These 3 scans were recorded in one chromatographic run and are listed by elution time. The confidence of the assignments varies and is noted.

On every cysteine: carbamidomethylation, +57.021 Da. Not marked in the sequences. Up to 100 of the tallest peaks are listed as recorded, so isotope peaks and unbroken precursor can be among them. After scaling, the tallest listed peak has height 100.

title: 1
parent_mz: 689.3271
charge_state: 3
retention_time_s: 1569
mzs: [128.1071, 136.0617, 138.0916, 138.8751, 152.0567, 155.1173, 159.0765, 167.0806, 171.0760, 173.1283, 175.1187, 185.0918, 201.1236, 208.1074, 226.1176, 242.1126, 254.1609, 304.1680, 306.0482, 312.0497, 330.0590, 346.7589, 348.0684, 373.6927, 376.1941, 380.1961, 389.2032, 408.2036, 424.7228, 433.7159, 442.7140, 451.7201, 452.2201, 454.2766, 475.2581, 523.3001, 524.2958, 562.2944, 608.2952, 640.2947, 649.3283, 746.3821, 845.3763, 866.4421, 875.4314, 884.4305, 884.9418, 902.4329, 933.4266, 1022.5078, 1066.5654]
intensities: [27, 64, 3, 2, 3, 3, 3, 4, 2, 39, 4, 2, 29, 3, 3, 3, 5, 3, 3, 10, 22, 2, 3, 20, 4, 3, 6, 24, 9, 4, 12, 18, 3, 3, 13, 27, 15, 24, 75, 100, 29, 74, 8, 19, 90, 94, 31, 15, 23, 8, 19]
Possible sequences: {"VTPRPQQTSASS[Phospho]PSSVNSR": "98%"}
Error: +0.2 ppm
Observed mass: 2064.959 Da
Peak assignments: 159.0765 [internal SA], 167.0806 [internal PS-H2O], 173.1283 [a2], 175.1187 [y1], 185.0918 [internal PS], 201.1236 [b2], 226.1176 [internal PQ], 254.1609 [internal PR], 373.6927 [y7(2+)], 376.1941 [y3], 408.2036 [y8-H3PO4(2+)], 451.7201 [y9-H3PO4(2+)], 452.2201 [y9-H3PO4(2+) isotope], 454.2766 [b4], 475.2581 [y4], 562.2944 [y5], 649.3283 [y6], 746.3821 [y7], 902.4329 [y9-H3PO4], 933.4266 [y17(2+)], 1066.5654 [b10]

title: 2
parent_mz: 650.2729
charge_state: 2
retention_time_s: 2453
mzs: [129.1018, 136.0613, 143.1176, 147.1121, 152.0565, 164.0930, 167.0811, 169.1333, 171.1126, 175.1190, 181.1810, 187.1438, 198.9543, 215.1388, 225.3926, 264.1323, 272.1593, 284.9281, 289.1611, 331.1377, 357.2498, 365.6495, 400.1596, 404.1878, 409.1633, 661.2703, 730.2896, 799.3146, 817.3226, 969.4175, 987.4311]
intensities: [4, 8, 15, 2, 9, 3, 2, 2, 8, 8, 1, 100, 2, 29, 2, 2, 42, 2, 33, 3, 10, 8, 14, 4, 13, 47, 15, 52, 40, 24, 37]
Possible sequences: {"TLGLSS[Phospho]PCDNR": "99%"}
Error: -1.1 ppm
Observed mass: 1298.531 Da
Peak assignments: 143.1176 [internal LG-CO], 171.1126 [internal LG], 175.1190 [y1], 187.1438 [a2], 215.1388 [b2], 272.1593 [b3], 289.1611 [y2], 331.1377 [y5(2+)], 365.6495 [y6-H3PO4(2+)], 404.1878 [y3], 409.1633 [y7-H3PO4(2+)], 661.2703 [y5], 730.2896 [y6-H3PO4], 817.3226 [y7-H3PO4], 987.4311 [y9-H3PO4]

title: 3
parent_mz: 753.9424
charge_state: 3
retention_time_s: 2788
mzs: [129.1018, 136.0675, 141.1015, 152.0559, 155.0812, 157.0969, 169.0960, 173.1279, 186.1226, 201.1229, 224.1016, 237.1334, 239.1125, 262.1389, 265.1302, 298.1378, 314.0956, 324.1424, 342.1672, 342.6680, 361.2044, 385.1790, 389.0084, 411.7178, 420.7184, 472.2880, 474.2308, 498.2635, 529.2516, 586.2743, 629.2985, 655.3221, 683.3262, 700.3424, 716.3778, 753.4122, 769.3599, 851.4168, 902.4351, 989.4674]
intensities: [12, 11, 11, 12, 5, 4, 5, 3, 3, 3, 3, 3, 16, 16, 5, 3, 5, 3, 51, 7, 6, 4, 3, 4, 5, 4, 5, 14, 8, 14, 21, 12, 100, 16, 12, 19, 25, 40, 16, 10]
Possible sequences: {"S[Phospho]EDEDSLEEAGS[Phospho]PAPGPCPR": "65%", "SEDEDS[Phospho]LEEAGS[Phospho]PAPGPCPR": "20%"}
Localization is not certain.
Observed mass: 2258.805 Da
Peak assignments, assuming the first: 141.1015 [internal PA-CO], 155.0812 [internal PG], 169.0960 [internal PA], 173.1279 [internal SL-CO], 201.1229 [internal SL], 265.1302 [y4(2+)], 314.0956 [b3-H3PO4], 342.1672 [y6(2+)], 342.6680 [y6(2+) isotope], 529.2516 [y4], 586.2743 [y5], 683.3262 [y6], 851.4168 [y8]

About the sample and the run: Organism: Homo sapiens. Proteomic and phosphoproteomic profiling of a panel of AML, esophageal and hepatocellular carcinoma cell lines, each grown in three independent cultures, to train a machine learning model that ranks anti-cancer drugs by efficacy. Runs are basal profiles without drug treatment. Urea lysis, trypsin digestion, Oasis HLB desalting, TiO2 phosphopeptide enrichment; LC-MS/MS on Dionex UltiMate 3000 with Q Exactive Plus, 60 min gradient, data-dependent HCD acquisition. Conditions of this sample: material: cancer cell line. The protein sample was treated with trypsin for digestion. Instrument | Q Exactive Plus.